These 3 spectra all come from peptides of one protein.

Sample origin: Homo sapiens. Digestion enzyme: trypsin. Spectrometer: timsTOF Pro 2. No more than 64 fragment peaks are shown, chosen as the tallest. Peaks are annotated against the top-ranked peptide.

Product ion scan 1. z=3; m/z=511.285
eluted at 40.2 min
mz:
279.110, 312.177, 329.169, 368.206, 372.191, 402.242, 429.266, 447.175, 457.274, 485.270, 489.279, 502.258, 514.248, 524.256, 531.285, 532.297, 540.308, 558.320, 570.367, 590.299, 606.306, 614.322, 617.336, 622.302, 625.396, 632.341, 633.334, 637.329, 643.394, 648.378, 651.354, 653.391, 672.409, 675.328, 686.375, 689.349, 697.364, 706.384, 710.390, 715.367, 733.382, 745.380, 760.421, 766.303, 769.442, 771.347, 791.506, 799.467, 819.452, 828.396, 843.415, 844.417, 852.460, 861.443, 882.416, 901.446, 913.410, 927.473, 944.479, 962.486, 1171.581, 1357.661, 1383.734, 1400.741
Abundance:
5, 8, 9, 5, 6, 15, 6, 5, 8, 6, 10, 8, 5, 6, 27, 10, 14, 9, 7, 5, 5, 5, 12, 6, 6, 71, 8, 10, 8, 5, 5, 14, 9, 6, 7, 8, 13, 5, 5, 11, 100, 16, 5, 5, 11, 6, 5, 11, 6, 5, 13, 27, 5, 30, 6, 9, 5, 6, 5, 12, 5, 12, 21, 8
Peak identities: y_3 = 402.24, y_4 = 531.29, y_5 = 632.34, y_6 = 733.38, y_7 = 861.44, y_8 = 962.49, b_4 = 457.27, b_5 = 570.37, b_7 = 799.47, y_5-H2O = 614.32, y_6-H2O = 715.37, y_7-NH3 = 844.42, y_8-H2O = 944.48, y_11-NH3²⁺ = 637.33, y_12-H2O = 1400.74, b_6-H2O = 653.39
Rank 1: LKNTLTQTTENLR
Certainty: 99%

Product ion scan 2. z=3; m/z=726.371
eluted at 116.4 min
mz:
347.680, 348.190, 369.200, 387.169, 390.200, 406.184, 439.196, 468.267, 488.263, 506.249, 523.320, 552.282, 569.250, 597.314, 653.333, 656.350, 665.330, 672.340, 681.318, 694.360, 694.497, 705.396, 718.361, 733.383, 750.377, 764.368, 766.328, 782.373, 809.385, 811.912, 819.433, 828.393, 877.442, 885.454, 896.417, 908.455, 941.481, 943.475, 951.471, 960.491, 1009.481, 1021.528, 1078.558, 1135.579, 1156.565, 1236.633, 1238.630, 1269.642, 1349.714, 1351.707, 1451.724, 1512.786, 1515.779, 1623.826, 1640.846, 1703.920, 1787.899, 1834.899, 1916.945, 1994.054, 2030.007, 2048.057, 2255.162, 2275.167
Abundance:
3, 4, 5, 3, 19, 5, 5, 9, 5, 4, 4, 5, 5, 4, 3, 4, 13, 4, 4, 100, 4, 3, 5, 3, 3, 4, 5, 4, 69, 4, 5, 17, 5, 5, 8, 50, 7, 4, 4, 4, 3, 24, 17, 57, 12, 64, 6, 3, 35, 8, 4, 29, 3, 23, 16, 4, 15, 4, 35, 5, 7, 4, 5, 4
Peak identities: y_3 = 369.20, y_4 = 468.27, y_5 = 597.31, y_6 = 694.36, y_6²⁺ = 347.68, y_7 = 809.39, y_8 = 908.46, y_9 = 1021.53, y_10 = 1078.56, y_11 = 1135.58, y_12 = 1236.63, y_13 = 1349.71, y_14 = 1512.79, y_15 = 1640.85, y_16 = 1787.90, y_17 = 1916.95, y_18 = 2030.01, b_3 = 390.20, b_5 = 665.33, b_6 = 828.39, b_7 = 941.48, b_10 = 1156.57, b_11 = 1269.64, y_15-NH3 = 1623.83, y_15-H2O²⁺ = 811.91, y_16-H2O²⁺ = 885.45, b_12-NH3 = 1351.71, int FQY = 439.20, int FQYL = 552.28
Rank 1: FLEFQYLTGGLVDPEVHGR
Certainty: 99%

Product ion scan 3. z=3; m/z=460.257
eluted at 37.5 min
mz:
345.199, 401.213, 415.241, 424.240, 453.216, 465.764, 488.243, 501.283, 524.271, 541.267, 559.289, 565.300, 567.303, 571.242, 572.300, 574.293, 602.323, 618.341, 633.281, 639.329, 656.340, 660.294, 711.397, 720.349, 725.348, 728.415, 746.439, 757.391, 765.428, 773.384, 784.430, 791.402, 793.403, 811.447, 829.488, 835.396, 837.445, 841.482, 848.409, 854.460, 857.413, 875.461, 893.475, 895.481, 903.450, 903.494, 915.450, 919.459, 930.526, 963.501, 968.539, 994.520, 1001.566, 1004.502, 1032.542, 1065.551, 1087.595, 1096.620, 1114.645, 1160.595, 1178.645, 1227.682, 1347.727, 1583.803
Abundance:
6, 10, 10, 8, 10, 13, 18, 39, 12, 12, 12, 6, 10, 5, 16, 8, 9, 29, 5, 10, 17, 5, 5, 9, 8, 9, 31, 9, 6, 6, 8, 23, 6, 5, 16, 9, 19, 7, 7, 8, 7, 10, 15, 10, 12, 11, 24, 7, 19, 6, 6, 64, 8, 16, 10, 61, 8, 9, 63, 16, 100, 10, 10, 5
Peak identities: y_5 = 618.34, y_6 = 746.44, y_7 = 893.48, y_8 = 994.52, y_9 = 1065.55, y_10 = 1178.65, y_7-H2O = 875.46, y_8-CH4SO = 930.53, y_9-CH4SO = 1001.57, y_9-H2O²⁺ = 524.27, y_10-CH4SO = 1114.65
Rank 1: SLLATM[Oxidation]KTELQK
Certainty: 99%

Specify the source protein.
Desmoplakin (DSP, P15924).